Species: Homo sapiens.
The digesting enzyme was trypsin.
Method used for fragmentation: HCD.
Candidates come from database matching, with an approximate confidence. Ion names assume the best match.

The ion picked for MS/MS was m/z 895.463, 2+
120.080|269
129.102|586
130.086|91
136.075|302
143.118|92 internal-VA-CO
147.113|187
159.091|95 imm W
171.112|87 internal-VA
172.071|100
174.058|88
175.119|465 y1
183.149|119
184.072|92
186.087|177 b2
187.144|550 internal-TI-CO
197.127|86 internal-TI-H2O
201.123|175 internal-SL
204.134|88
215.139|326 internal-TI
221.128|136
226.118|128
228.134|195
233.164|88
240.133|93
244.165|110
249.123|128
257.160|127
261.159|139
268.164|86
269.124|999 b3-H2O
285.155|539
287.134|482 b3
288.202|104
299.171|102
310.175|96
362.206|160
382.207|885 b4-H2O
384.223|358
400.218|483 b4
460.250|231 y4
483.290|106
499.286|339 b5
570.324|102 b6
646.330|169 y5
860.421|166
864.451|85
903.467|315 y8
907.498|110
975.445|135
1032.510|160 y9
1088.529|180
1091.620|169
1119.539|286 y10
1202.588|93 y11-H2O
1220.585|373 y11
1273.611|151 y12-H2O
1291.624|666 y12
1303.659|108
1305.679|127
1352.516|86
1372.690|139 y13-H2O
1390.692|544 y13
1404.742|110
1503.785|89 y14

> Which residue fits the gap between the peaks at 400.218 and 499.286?
It works out to 99.068, which fits valine (V) (residue mass 99.068).

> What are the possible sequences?
[Carbamyl]-AATIVATSEGSLWGLDR, 99%

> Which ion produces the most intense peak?
At m/z 269.124: b3-H2O, corresponding to the first 3 residues (AAT), charge 1+ after loss of water.

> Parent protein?
cAMP-dependent protein kinase type II-alpha regulatory subunit (PRKAR2A, P13861), residues 218 to 234.

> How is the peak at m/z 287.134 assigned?
For m/z 287.134, the assignment is b3: the first 3 residues (AAT), charge 1+.